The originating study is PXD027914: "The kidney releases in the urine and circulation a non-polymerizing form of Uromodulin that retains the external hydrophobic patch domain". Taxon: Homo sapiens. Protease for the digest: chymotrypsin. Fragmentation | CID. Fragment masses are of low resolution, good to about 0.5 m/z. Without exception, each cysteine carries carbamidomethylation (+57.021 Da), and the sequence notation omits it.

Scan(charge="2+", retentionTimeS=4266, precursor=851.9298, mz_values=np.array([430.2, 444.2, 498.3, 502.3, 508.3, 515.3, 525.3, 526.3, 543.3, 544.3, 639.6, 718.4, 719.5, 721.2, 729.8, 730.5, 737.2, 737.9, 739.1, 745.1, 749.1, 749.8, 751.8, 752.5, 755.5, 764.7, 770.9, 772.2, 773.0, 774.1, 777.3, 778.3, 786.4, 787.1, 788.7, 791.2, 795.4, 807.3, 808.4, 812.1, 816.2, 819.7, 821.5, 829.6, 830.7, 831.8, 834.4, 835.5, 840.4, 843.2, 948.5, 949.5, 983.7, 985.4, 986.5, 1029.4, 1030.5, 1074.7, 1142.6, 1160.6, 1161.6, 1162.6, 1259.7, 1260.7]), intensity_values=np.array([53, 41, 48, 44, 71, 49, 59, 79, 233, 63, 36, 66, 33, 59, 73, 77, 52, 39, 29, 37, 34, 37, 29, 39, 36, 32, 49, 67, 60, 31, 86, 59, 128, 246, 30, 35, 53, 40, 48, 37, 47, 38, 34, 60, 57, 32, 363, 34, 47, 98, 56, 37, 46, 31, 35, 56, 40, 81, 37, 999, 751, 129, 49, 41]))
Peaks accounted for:
502.3 → y4
718.4 → y6 +SE
948.5 → y8 +TE
1160.6 → y10 +PD
1259.7 → y11 +V
444.2 → b4
543.3 → b5 +V
755.5 → b7 +PD
985.4 → b9 +TE
1142.6 → y10-H2O
525.3 → b5-H2O
526.3 → b5-NH3
515.3 → a5
786.4 → b14++ or y14-H2O++
843.2 → p-H2O++
544.3 → b5 isotope
719.5 → y6 isotope
949.5 → y8 isotope
1161.6 → y10 isotope
1260.7 → y11 isotope
Best match: LSDQVPDTESETRIL - almost certain, 99%
Theoretical neutral mass: 1701.8421 Da
Precursor mass error: +1.7 ppm
Bond coverage: 5 of 14
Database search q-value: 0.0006
Species: Homo sapiens
Residues the ladder does not order: L1-Q4, P6-D7, T8-E9, S10-E11, T12-L15